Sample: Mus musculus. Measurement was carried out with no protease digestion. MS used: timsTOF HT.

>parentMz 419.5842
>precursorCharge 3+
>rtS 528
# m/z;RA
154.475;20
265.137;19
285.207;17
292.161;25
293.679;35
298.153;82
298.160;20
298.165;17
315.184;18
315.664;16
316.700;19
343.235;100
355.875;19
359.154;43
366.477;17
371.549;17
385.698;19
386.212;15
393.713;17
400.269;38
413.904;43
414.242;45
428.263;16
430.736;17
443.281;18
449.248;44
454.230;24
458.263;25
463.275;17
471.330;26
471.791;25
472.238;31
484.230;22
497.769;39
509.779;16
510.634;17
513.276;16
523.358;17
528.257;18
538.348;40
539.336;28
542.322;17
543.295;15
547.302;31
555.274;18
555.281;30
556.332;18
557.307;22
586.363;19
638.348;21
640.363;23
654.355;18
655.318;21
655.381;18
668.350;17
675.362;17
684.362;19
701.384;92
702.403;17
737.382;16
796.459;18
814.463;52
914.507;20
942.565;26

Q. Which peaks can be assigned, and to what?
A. 343.235 y(3) +PVK, 471.330 y(4) +K, 586.363 y(5) +D, 293.679 y(5)(2+), 701.384 y(6) +D, 814.463 y(7) +I, 942.565 y(8) +K, 471.791 y(8)(2+), 315.184 b(2) +KW, 443.281 b(3) +K, 393.713 b(6)(2+) +IDD, 914.507 b(7) +K, 684.362 y(6)-17, 796.459 y(7)-18, 463.275 y(8)-17(2+), 298.153 b(2)-17, 538.348 b(4)-18, 539.336 b(4)-17, 654.355 b(5)-17, 449.248 b(7)-17(2+), 497.769 b(8)-17(2+), 547.302 b(9)-17(2+), 413.904 parent-17(3+), 543.295 internal WKID, 414.242 parent-17(3+) 13C

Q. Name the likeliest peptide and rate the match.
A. KWKIDDKPVK - confident

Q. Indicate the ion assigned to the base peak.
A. m/z 343.235 is identified as y(3), representing the last 3 residues (PVK), charge 1+.